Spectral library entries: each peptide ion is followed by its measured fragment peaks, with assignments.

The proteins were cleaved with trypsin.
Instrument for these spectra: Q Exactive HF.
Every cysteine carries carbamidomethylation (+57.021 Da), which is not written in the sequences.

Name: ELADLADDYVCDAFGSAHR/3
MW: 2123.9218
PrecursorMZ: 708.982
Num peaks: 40
147.113 7
169.132 6
175.119 37 y1
183.149 7
185.164 6
187.071 17 int. AD
197.129 33
199.181 8
201.123 26 int. DL-CO
215.139 73 a2
225.122 9 b2-H2O
229.118 9 int. DL
230.113 6
243.133 31 b2
246.155 27
251.102 7 int. DY-CO
268.164 9
279.096 8 int. DY
296.160 8 b3-H2O
300.155 21 int. LAD
302.097 28 int. ADD
365.180 9
394.125 6 int. DDY
411.184 30 b4-H2O
437.164 16
458.232 17
527.268 50 y5
571.317 7
674.334 36 y6
684.394 9
686.409 9
743.380 8
745.379 52 y7
860.396 49 y8
923.465 7
1003.414 6 y9-NH3
1020.429 100 y9
1119.497 35 y10
1283.551 7
1397.599 8 y12
Match confidence: near certain